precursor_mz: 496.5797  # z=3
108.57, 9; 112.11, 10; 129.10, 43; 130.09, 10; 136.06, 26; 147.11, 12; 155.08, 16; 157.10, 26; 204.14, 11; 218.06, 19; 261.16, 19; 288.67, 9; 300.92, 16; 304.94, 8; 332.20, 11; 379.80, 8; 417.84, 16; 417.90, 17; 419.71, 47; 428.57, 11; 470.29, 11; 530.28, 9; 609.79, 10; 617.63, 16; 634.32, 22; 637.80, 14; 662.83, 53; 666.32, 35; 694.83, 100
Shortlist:
1) VGGGGGGRPDM(ox)AQAGGK [0.40]
2) anything else [0.60]
Peak assignments:
694.83,y16^2
662.83,y16-CH4SO^2
129.10,a2
666.32,y15^2
157.10,b2
634.32,y15-CH4SO^2
261.16,y3
637.80,y14^2
147.11,y1
332.20,y4
204.14,y2
130.09,y1-NH3

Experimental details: Experimental condition: material: bacterial cells; medium: meat simulation medium; time: exponential growth phase. The sample was digested using trypsin. The instrument was Q Exactive HF-X, and the fragmentation method was HCD.